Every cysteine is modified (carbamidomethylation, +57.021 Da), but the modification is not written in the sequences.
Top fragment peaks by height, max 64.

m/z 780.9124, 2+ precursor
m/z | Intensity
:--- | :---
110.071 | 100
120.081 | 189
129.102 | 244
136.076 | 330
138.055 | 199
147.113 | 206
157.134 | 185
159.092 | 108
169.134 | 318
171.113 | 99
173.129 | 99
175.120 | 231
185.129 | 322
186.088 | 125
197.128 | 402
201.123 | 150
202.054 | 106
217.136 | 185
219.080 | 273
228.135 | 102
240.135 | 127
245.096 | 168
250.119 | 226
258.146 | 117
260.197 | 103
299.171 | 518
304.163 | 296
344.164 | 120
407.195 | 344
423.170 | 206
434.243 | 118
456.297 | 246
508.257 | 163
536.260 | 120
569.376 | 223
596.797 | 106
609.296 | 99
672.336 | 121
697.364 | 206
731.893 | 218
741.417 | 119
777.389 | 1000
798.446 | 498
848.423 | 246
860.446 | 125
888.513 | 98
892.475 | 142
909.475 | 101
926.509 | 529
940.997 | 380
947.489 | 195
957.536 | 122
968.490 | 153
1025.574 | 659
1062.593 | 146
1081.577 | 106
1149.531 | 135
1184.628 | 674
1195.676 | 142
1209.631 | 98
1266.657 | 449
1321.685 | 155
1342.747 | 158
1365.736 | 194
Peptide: AM[Oxidation]FGIVQGGDIPALR 99%
Chemical formula: C69H113N19O20S
Error: -1.8 ppm
Share of listed intensity explained: 27%
Precursor neutral mass: 1559.810 Da
Residues the ladder does not order: A1-M2, G9-D10, P12-L14
Fragment annotation: y10 = 1025.57; y9 = 926.51; y8 = 798.45; b2 = 219.08; y4 = 456.30; y1 = 175.12; y5 = 569.38; b4 = 423.17; F immonium = 120.08; a5 = 508.26; y13 = 1342.75; y12 = 1195.68; b5 = 536.26; y7 = 741.42; y9-NH3 = 909.48; b13-CH4SO = 1209.63
Likely interfering peptide: EKWDLPTDYPM[Oxidation]VAPAYAEAR, charge 3, m/z 780.36; its peaks: b2 = 258.15; y5 = 609.30; b5 = 672.34; y7 = 777.39; y8 = 848.42; y9 = 947.49

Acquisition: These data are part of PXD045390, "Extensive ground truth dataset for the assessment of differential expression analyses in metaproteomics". Peptides were produced with trypsin as the protease. Spectra were recorded on Orbitrap Exploris 480 using HCD fragmentation.